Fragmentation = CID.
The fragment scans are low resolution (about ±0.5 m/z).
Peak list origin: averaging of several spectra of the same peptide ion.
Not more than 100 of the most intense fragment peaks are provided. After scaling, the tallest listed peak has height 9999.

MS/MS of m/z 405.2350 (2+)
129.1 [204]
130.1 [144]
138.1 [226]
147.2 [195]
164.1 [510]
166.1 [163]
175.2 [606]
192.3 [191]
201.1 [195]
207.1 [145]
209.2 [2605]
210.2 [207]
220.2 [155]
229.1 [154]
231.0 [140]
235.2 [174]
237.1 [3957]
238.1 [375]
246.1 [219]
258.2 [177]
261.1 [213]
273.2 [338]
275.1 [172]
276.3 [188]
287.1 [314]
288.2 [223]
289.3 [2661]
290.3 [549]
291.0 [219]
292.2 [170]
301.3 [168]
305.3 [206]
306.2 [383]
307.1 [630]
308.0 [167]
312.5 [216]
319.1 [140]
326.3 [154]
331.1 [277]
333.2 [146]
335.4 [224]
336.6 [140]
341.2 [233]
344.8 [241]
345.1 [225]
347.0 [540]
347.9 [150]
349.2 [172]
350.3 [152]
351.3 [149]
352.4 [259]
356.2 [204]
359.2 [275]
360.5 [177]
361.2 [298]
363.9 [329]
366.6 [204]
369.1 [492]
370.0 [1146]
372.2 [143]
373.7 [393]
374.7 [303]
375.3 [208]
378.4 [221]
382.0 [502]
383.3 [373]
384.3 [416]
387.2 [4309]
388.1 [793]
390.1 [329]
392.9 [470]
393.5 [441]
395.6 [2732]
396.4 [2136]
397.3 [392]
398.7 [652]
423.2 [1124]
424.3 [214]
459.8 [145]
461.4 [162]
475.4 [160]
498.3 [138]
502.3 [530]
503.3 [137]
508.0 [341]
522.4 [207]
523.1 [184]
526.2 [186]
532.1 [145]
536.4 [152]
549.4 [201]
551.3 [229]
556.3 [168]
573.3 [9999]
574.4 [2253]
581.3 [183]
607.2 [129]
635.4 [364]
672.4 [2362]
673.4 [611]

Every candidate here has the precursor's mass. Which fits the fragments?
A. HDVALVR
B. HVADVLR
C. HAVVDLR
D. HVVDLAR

B, sequence HVADVLR. The matched b and y ions number 8 for A, 13 for B, 10 for C and 10 for D.

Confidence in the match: confident, 99%
Peak labels: 175.2 [y1] | 288.2 [y2] | 387.2 [y3] | 502.3 [y4] | 573.3 [y5] | 672.4 [y6] | 237.1 [b2] | 423.2 [b4] | 635.4 [b6] | 209.2 [a2] | 388.1 [y3 isotope] | 424.3 [b4 isotope] | 503.3 [y4 isotope] | 574.4 [y5 isotope] | 673.4 [y6 isotope]